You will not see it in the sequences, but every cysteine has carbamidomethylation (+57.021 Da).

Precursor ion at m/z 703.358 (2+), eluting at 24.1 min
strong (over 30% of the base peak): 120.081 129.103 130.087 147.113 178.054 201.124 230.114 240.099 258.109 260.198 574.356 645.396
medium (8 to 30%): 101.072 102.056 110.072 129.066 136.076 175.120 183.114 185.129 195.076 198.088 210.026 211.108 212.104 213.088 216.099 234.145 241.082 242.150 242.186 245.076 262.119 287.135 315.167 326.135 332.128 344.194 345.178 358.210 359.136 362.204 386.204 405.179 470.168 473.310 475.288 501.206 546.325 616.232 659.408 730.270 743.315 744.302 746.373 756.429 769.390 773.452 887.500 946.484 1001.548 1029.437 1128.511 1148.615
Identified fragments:
imm. F: 120.081
y1: 147.113
y1-H2O: 129.103
y2: 260.198
y1-NH3: 130.087
a2: 230.114
b2: 258.109
y6: 645.396
y5: 574.356
b2-H2O: 240.099
b9-H2O: 1029.437
b2-NH3: 241.082
y4: 473.310
internal-TN: 216.099
a1: 101.072
y8: 887.500
imm. E: 102.056
internal-ATNV: 386.204
internal-FN: 262.119
internal-TNV: 315.167
y10: 1148.615
b10-H2O: 1128.511
y7: 773.452
b4-H2O: 501.206
y9: 1001.548
y7-NH3: 756.429
b6-H2O: 743.315
b6-NH3: 744.302
b5-NH3: 616.232
internal-TN-H2O: 198.088
internal-ATN: 287.135
b3: 405.179
y2-H2O: 242.186
Leading candidate: QEFNNQATNVIK, 99%
PTMs: none; Formula: C60H96N18O21; Theoretical neutral mass: 1404.6997 Da; Share of listed intensity explained: 61%; Protein match: Centrosomal protein of 152 kDa (CEP152, O94986); Location: 159-170; Protein's organism: Homo sapiens; Precursor neutral mass: 1404.701 Da

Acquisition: Organism: Homo sapiens. Recorded for this sample: material: purified centrosomes; extract: centrosome fraction; method: nanoLC-MS/MS, Q Exactive. The digesting enzyme was trypsin. Fragmentation type: HCD.